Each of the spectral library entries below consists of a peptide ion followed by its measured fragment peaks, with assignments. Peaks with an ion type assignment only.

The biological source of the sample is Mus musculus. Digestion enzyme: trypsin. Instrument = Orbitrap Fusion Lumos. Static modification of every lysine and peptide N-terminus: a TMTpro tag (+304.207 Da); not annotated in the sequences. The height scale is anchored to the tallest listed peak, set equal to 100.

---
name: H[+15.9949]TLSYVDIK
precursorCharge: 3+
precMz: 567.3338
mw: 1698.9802
mz: [1136.586,1118.580,1028.591,941.557,922.494,904.482,894.497,778.496,759.430,741.419,731.434,679.428,672.397,661.420,654.386,644.404,564.402,559.792,559.313,541.303,465.197,458.267,451.318,430.272,378.165,327.697,305.213,282.705,263.138,251.101,235.143,229.637,223.107,215.102,201.122,136.075,110.071]
int: [19,4,8,6,11,27,21,25,52,100,5,84,26,4,4,16,46,3,31,24,4,8,95,3,5,11,10,3,3,7,8,9,9,3,8,32,5]
annotation: ["b7","b7-H2O","y6","y5","b5","b5-H2O","a5","y4","b4","b4-H2O","a4","y3","b3","y3-H2O","b3-H2O","a3","y2","b7-H2O 2+","b2","b2-H2O","internal SYVD","b1","y1","a1","internal YVD","b3-H2O 2+","tag ion","y2 2+","internal YV","internal SY","internal YV-CO","b1 2+","internal SY-CO","internal VD","internal LS","Imm-Y","Imm-H"]
Estimated probability: 90%

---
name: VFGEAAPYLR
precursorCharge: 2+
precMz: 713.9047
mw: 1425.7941
mz: [1139.609,1023.527,879.490,876.458,808.452,737.416,690.395,619.355,551.351,548.320,531.293,404.283,376.288,374.208,305.214,288.202,271.176,175.120,158.092,136.076]
int: [18,84,76,30,41,27,63,20,20,22,39,88,54,20,53,9,23,100,12,9]
annotation: ["b8","y9","b6","y8","b5","b4","y6","y5","b2","y4","y4-NH3","b1","a1","internal PYL","tag ion","y2","y2-NH3","y1","y1-NH3","Imm-Y"]
Estimated probability: 99%

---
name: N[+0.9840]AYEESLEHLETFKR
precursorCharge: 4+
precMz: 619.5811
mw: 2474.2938
mz: [1985.011,1821.962,1804.946,1692.915,1675.909,1674.904,1563.875,1476.843,1378.635,1363.758,1345.748,1241.579,1234.718,1112.532,1097.658,999.454,984.570,981.445,912.422,884.426,855.533,846.960,783.380,755.382,654.339,626.344,492.950,491.276,422.154,420.239,380.191,305.213,293.112,259.091,251.149,241.081,175.118,136.075,110.071]
int: [4,11,10,5,9,8,44,26,10,65,15,15,78,4,40,26,6,26,23,4,16,17,51,5,71,10,4,100,4,42,4,8,8,8,5,6,13,51,16]
annotation: ["y13","y12","y12-NH3","y11","y11-H2O iso1","y11-H2O","y10","y9","b9","y8","y8-H2O","b8","y7","b7","y6","b6","y5","b6-H2O","b5","a5","y4","y11 2+","b4","a4","b3","a3","y9 3+","b2","internal YEE","b1","internal LEH","tag ion","internal YE","internal EE","internal HL","internal EE-H2O","y1","Imm-Y","Imm-H"]
Estimated probability: 99%

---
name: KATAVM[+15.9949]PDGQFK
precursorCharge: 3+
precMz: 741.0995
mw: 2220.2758
mz: [1559.910,1374.823,1248.695,1226.741,1162.742,1142.582,1079.707,1078.586,1051.712,995.547,980.638,952.642,909.601,898.496,881.604,808.553,783.467,737.518,719.767,709.424,598.389,451.320,398.166,305.214,213.087]
int: [6,13,6,42,40,5,100,21,55,84,81,26,46,18,11,23,61,32,16,12,56,76,10,35,10]
annotation: ["b10-CH4SO","b8-CH4SO","y9-CH4SO","b6","b6-CH4SO","y7","b5","y7-CH4SO","a5","y6","b4","a4","b3","y5","a3","b2","y4","b1","prec-CH4SO 3+","y3-NH3","y2","y1","internal PDGQ","tag ion","internal PD"]
Estimated probability: 99%